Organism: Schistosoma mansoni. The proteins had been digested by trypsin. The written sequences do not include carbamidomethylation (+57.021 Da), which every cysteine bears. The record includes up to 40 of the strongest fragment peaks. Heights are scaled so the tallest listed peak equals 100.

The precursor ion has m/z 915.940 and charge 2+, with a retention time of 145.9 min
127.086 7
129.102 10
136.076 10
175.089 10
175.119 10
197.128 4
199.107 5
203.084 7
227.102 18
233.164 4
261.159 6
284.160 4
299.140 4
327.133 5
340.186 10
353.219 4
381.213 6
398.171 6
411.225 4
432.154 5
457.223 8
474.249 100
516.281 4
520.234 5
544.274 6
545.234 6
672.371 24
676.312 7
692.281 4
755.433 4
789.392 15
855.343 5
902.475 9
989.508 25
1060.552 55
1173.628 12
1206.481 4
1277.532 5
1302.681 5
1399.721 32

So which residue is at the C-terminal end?
Arginine (R)

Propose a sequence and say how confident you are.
{"AMNDPEIASILSDPAMR": "confident"}

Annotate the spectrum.
175.089 a2
175.119 y1
199.107 PE-CO internal
203.084 b2
227.102 PE internal
340.186 PEI internal
411.225 PEIA internal
432.154 b4
457.223 y4-NH3
474.249 y4
676.312 y6
789.392 y7
902.475 y8
989.508 y9
1060.552 y10
1173.628 y11
1302.681 y12
1399.721 y13

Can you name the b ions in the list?
b2 and b4.

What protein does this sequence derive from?
Stress-induced-phosphoprotein 1 (G4VPU9), residues 266 to 282.